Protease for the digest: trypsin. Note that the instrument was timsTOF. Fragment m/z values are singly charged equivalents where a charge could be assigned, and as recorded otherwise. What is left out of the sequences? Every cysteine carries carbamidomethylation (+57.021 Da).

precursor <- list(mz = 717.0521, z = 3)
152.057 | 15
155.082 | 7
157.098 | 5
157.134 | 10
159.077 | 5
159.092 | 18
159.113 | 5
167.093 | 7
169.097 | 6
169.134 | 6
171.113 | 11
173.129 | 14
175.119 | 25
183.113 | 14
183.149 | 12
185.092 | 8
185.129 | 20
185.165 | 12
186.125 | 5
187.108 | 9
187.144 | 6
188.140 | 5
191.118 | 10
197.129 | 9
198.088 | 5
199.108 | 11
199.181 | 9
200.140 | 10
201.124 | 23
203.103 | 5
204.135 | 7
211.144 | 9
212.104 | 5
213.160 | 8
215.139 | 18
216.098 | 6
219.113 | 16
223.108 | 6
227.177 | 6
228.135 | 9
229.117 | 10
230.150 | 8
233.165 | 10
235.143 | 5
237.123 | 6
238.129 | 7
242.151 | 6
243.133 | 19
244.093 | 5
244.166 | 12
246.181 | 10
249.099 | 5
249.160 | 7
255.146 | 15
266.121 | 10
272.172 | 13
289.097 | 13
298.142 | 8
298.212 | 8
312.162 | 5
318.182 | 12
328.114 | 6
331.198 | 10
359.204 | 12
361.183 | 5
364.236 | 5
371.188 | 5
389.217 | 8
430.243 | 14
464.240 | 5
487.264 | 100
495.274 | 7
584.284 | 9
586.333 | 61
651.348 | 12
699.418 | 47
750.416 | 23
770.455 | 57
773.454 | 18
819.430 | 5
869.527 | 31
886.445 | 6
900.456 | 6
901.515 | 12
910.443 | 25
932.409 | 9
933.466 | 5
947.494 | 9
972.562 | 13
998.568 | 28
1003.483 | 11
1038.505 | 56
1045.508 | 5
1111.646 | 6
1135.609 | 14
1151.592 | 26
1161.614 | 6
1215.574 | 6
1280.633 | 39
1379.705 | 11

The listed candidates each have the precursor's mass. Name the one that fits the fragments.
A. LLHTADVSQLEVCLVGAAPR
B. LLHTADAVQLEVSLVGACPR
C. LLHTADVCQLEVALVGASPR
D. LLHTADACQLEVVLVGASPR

C
Tally of matched b and y ions: 6 for A, 5 for B, 20 for C and 10 for D.

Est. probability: 99%
Annotation: 487.26 -> y5 | 586.33 -> y6 | 770.46 -> y8 | 1038.51 -> b9 | 699.42 -> y7 | 1280.63 -> b11 | 869.53 -> y9 | 998.57 -> y10 | 1151.59 -> b10 | 175.12 -> y1 | 910.44 -> b8 | 750.42 -> b7 | 201.12 -> internal-EV-CO | 185.13 -> internal-AL | 243.13 -> internal-LE | 215.14 -> internal-LE-CO | 255.15 -> y2-NH3 | 430.24 -> y4 | 289.10 -> internal-CQ | 272.17 -> y2 | 359.20 -> y3 | 185.17 -> internal-LV-CO | 651.35 -> b6 | 171.11 -> internal-VA | 1379.71 -> b12 | 157.13 -> internal-AL-CO | 229.12 -> internal-EV | 199.18 -> a2 | 228.14 -> internal-VGA | 185.09 -> internal-SP | 213.16 -> internal-LV | 242.15 -> internal-QL | 227.18 -> b2 | 1111.65 -> y11 | 216.10 -> internal-GAS | 364.24 -> b3 | 157.10 -> internal-VG | 159.08 -> internal-AS | 198.09 -> internal-GAS-H2O